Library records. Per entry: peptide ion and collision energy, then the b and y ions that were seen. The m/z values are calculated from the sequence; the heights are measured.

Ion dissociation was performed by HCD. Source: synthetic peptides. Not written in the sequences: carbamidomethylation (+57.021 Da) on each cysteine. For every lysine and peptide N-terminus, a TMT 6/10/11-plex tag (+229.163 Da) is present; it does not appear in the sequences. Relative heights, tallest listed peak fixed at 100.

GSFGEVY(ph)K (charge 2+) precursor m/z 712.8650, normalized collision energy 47
287.192 56 "b1"
374.224 71 "b2"
376.276 50 "y1"
521.292 31 "b3"
578.314 42 "b4"
619.305 26 "y2"
707.356 100 "b5"
718.374 10 "y3"
806.425 19 "b6"
904.438 6 "y5"

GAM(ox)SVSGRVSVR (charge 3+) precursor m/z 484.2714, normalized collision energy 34
175.119 100 "y1"
274.187 5 "y2"
287.192 4 "b1"
308.698 2 "y5++"
337.209 10 "y6++"
358.229 15 "b2"
361.219 14 "y3"
380.725 5 "y7++"
430.259 48 "y8++"
460.288 27 "y4"
473.775 32 "y9++"
496.263 12 "b8++"
505.264 21 "b3"
547.293 2 "y10++"
582.811 3 "y11++"
589.313 19 "b10++"
592.296 31 "b4"
638.848 26 "b11++"
691.365 5 "b5"

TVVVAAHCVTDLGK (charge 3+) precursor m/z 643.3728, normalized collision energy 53
331.218 47 "b1"
376.276 10 "y1"
430.286 76 "b2"
433.297 20 "y2"
529.355 100 "b3"
546.381 12 "y3"
628.423 65 "b4"
661.408 3 "y4"
699.460 48 "b5"
762.456 3 "y5"
770.497 14 "b6"

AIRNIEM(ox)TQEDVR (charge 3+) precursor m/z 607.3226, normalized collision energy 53
175.119 63 "y1"
274.187 100 "y2"
285.700 15 "b3++"
301.207 29 "b1"
342.721 9 "b4++"
389.214 3 "y3"
399.263 3 "b5++"
414.291 18 "b2"
463.785 7 "b6++"
570.393 2 "b3"
646.315 5 "y5"
926.562 2 "b6"

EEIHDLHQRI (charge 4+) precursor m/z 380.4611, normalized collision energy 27
132.102 1 "y1"
277.164 33 "y4++"
288.203 8 "y2"
306.835 30 "y7+++"
333.706 30 "y5++"
344.530 20 "y8+++"
368.528 6 "b7+++"
369.703 14 "b4++"
391.219 23 "y6++"
416.262 60 "y3"
427.216 78 "b5++"
459.749 83 "y7++"
463.247 3 "b9+++"
483.758 11 "b6++"
488.255 100 "b2"
516.291 4 "y8++"
552.288 1 "b7++"
553.320 15 "y4"
580.812 1 "y9++"
601.339 26 "b3"
666.405 9 "y5"
781.432 10 "y6"
853.425 2 "b5"

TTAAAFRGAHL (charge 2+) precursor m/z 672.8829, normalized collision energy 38
269.161 73 "y2"
331.218 45 "b1"
340.198 9 "y3"
397.219 21 "y4"
432.266 21 "b2"
474.777 31 "b7++"
503.303 33 "b3"
538.806 11 "b9++"
553.320 9 "y5"
574.340 38 "b4"
607.336 100 "b10++"
645.377 67 "b5"
700.389 11 "y6"
771.426 18 "y7"
792.445 23 "b6"
842.463 26 "y8"
913.500 25 "y9"
948.546 5 "b7"
1014.548 51 "y10"

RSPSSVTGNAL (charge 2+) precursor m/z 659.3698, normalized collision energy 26
132.102 2 "y1"
203.139 5 "y2"
386.271 2 "b1"
422.248 2 "b6++"
472.772 8 "b7++"
473.303 3 "b2"
475.251 4 "y5"
501.283 6 "b8++"
558.304 77 "b9++"
593.823 100 "b10++"
657.388 2 "b4"
744.420 3 "b5"
843.489 12 "b6"
845.436 4 "y9"
932.468 2 "y10"
944.536 8 "b7"
1001.558 9 "b8"
1115.601 8 "b9"
1186.638 3 "b10"

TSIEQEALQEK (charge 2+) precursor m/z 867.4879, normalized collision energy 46
331.218 68 "b1"
376.276 61 "y1"
418.250 100 "b2"
505.318 14 "y2"
531.334 35 "b3"
633.377 16 "y3"
660.377 57 "b4"
746.461 6 "y4"
788.435 33 "b5"
917.478 36 "b6"
988.515 12 "b7"

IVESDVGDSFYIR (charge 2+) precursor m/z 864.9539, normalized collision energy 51
175.119 98 "y1"
288.203 13 "y2"
343.254 100 "b1"
442.323 40 "b2"
451.266 7 "y3"
571.365 33 "b3"
598.335 6 "y4"
658.397 12 "b4"
685.367 22 "y5"
773.424 84 "b5"
872.493 3 "b6"
929.514 2 "b7"
956.484 4 "y8"
1044.541 7 "b8"

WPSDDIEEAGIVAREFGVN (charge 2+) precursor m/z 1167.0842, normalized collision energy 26
416.250 100 "b1"
436.219 2 "y4"
600.334 2 "b3"
715.361 48 "b4"
721.363 3 "y6"
792.400 6 "y7"
830.388 38 "b5"
884.957 8 "b14++"
891.468 3 "y8"
943.472 4 "b6"
949.478 10 "b15++"
959.463 20 "y18++"
1004.552 2 "y9"
1023.013 12 "b16++"
1051.523 4 "b17++"
1061.574 5 "y10"
1072.515 10 "b7"
1101.057 67 "b18++"
1132.611 11 "y11"
1201.557 11 "b8"
1261.654 6 "y12"
1272.595 3 "b9"
1390.696 2 "y13"
1442.700 4 "b11"
1618.807 6 "y15"
1917.919 6 "y18"

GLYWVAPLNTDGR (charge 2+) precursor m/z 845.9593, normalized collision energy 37
175.119 10 "y1"
232.140 100 "y2"
287.192 30 "b1"
347.167 5 "y3"
400.276 47 "b2"
448.215 4 "y4"
562.258 4 "y5"
563.339 62 "b3"
675.342 2 "y6"
749.418 59 "b4"
772.395 30 "y7"
843.432 34 "y8"
848.487 47 "b5"
919.524 45 "b6"
942.500 25 "y9"
1128.580 25 "y10"
1243.704 2 "b9"
1291.643 20 "y11"
1404.727 4 "y12"
1459.778 5 "b11"

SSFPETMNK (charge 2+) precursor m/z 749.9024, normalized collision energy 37
317.202 38 "b1"
376.276 26 "y1"
404.234 80 "b2"
474.755 4 "y6++"
490.319 34 "y2"
551.303 70 "b3"
621.359 26 "y3"
648.355 3 "b4"
722.407 37 "y4"
777.398 26 "b5"
851.449 12 "y5"
878.446 19 "b6"
948.502 100 "y6"
1009.486 9 "b7"
1095.571 16 "y7"
1123.529 11 "b8"
1182.603 14 "y8"

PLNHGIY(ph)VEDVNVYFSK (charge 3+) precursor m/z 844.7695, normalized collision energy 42
346.208 31 "b4++"
374.719 100 "b5++"
376.276 58 "y1"
431.261 26 "b6++"
440.307 11 "b2"
463.308 41 "y2"
552.776 80 "b7++"
554.350 37 "b3"
602.310 13 "b8++"
610.376 34 "y3"
666.831 10 "b9++"
691.409 17 "b4"
724.345 31 "b10++"
748.430 16 "b5"
773.440 31 "y4"
861.514 10 "b6"
872.508 5 "y5"
986.551 5 "y6"